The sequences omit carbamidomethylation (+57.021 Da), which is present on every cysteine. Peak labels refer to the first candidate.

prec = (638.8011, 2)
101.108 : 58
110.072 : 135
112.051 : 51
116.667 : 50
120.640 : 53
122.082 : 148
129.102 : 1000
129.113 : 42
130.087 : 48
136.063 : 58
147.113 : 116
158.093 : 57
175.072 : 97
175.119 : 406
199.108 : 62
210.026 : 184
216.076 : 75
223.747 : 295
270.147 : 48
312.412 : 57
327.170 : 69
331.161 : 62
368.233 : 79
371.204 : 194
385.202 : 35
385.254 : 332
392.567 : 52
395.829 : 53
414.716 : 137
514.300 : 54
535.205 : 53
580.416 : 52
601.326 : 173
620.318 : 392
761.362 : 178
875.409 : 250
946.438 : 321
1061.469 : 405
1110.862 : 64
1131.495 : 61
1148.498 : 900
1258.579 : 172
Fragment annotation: 101.108 is a(1) | 129.113 is imm(R) | 158.093 is y(1)-NH3 | 175.119 is y(1) | 199.108 is b(2)-NH3 | 331.161 is b(3) | 368.233 is y(3)-NH3 | 385.254 is y(3) | 514.300 is y(4) | 601.326 is y(5) | 761.362 is y(6) | 875.409 is y(7) | 946.438 is y(8) | 1061.469 is y(9) | 1148.498 is y(10)
Best candidate: KSDANCSEPLR, confident, 99%
Matched intensity: 47% | Bonds covered: 9 of 10 | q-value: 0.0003

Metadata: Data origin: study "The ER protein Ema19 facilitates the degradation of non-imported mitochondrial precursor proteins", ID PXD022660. Species in the dataset: Chlamydomonas reinhardtii and Saccharomyces cerevisiae. The sample: material: cell lysate; medium: full medium with 2% glucose; extract: GFP-Trap co-immunoprecipitation, on-bead tryptic digest. The sample was digested using trypsin. Spectra were acquired on Q Exactive HF. These are deconvoluted peaks, so an ion of higher charge, the precursor included, can appear at its 1+ m/z.